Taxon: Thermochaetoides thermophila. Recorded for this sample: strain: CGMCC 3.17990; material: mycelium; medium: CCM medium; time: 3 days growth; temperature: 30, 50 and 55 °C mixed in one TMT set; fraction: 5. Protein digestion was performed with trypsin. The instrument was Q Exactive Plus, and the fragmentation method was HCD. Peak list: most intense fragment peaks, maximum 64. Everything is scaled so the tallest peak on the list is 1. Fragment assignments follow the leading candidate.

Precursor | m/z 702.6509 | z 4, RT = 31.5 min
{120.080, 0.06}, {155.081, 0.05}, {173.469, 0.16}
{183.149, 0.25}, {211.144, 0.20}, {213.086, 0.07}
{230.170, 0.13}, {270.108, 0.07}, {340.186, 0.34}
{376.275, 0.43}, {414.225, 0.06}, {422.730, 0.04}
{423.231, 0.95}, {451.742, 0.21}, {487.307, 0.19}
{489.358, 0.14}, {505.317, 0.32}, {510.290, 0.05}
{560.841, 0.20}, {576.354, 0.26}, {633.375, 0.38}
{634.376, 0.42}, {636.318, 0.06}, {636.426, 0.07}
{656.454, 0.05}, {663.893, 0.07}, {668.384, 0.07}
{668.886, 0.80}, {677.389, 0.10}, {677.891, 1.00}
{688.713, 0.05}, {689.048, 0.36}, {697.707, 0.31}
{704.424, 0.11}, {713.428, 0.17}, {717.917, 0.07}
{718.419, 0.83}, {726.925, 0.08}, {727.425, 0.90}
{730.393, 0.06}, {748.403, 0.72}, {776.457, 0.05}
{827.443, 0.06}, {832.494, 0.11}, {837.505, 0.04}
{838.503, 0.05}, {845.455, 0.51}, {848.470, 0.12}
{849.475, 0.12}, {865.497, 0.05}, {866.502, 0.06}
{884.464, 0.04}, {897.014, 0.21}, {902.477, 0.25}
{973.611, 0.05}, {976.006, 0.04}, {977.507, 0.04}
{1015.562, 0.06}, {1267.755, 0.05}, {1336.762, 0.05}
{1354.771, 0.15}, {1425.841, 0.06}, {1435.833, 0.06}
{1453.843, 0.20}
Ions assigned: 376.275 is y1 +K[+229.1629], 505.317 is y2 +E, 576.354 is y3 +A, 633.375 is y4 +G, 748.403 is y5 +N[+0.9840], 845.455 is y6 +P, 423.231 is y6++, 902.477 is y7 +G, 451.742 is y7++, 1015.562 is y8 +L, 973.611 is b5, 487.307 is b5++, 560.841 is b6++ +F, 634.376 is b7++ +F, 1354.771 is b8 +S, 677.891 is b8++, 1453.843 is b9 +V, 727.425 is b9++, 832.494 is b11++ +PI, 897.014 is b12++ +E, 730.393 is y5-H2O, 827.443 is y6-H2O, 414.225 is y6-H2O++, 884.464 is y7-H2O, 1336.762 is b8-H2O, 668.886 is b8-H2O++, 1435.833 is b9-H2O, 718.419 is b9-H2O++, 1425.841 is a9, 155.081 is GP internal, 183.149 is PI-CO internal, 211.144 is PI internal, 213.086 is PN[+0.9840] internal, 270.108 is GPN[+0.9840] internal, 340.186 is PIE internal, 510.290 is PIELG internal, 120.080 is F immonium, 230.170 is intact tag
Match: [+229.1629]-K[+229.1629]TGVEFFSVPIELGPN[+0.9840]GAEK[+229.1629]
Match confidence: 99%
Theoretical neutral mass: 2806.5725 Da; Precursor error: +0.7 ppm; Stretches of unproven order: K1-E5, P10-I11